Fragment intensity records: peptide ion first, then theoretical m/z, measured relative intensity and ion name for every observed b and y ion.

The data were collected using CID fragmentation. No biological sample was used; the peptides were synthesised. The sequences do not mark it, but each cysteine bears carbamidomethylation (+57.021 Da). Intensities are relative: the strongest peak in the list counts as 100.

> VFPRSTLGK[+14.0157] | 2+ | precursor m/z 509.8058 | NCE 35
161.128	4	y1
218.150	4	y2
247.144	4	b2
331.234	2	y3
386.737	49	y7(2+)
401.235	1	b7(2+)
429.745	2	b8(2+)
432.282	2	y4
460.272	16	y8(2+)
500.298	100	b4
519.314	4	y5
587.330	1	b5
675.415	2	y6
688.378	2	b6
772.468	39	y7
801.462	8	b7
858.483	13	b8
919.536	2	y8

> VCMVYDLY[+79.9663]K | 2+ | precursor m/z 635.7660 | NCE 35
260.106	31	b2
390.142	9	y2
391.147	29	b3
490.215	20	b4
503.227	7	y3
506.216	1	y7(2+)
586.232	27	y8(2+)
618.253	22	y4
653.279	4	b5
768.305	5	b6
781.317	69	y5
880.385	43	y6
881.390	11	b7
1011.426	100	y7
1124.419	3	b8
1171.456	3	y8

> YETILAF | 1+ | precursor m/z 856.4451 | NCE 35
293.113	4	b2
350.207	2	y3
394.161	5	b3
463.292	2	y4
507.245	9	b4
564.339	3	y5
620.329	33	b5
691.366	100	b6
693.382	4	y6

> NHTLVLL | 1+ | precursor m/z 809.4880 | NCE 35
252.109	5	b2
353.157	5	b3
466.241	19	b4
558.386	2	y5
565.309	82	b5
678.393	100	b6
695.445	3	y6